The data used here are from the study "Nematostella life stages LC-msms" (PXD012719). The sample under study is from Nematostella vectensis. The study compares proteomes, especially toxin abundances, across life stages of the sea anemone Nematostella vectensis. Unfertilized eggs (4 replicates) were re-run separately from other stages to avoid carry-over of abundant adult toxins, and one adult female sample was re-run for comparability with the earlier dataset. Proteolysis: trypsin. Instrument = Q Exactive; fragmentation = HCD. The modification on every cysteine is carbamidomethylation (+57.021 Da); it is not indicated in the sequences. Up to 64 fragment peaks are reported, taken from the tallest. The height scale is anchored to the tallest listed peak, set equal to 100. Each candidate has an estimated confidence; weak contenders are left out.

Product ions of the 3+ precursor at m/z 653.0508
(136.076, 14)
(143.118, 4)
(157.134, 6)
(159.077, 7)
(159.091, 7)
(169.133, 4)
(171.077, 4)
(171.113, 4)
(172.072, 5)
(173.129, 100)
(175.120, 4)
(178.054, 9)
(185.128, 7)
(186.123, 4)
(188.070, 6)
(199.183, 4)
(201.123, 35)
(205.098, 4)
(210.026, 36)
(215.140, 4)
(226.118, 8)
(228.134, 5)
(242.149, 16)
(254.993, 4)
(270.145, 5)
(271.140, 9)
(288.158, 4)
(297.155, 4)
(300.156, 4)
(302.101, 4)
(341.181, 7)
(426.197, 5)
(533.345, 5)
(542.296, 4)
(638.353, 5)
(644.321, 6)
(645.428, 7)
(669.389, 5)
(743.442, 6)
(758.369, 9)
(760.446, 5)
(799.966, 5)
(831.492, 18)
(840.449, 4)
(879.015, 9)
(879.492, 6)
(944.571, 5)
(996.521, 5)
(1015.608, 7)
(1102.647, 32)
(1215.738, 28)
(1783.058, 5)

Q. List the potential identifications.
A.
- SLSALGNVISALADLSLGKK, 0.99

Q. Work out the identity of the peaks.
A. 645.428: y6, 760.446: y7 +D, 831.492: y8 +A, 944.571: y9 +L, 1015.608: y10 +A, 1102.647: y11 +S, 1215.738: y12 +I, 743.442: y15 2+ +GNV, 799.966: y16 2+ +L, 879.015: y18 2+ +SA, 201.123: b2 +SL, 288.158: b3 +S, 270.145: b3-H2O, 341.181: b4-H2O, 996.521: b11-NH3, 173.129: a2, 143.118: int. LG-CO, 157.134: int. AL-CO, 159.077: int. SA, 171.113: int. LG, 172.072: int. GN, 185.128: int. AL, 186.123: int. GK, 242.149: int. ALG, 271.140: int. GNV, 300.156: int. LAD

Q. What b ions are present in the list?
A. b2 and b3.

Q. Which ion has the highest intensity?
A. Identity of m/z 173.129: a2 - the first 2 residues (SL), charge 1+, minus CO.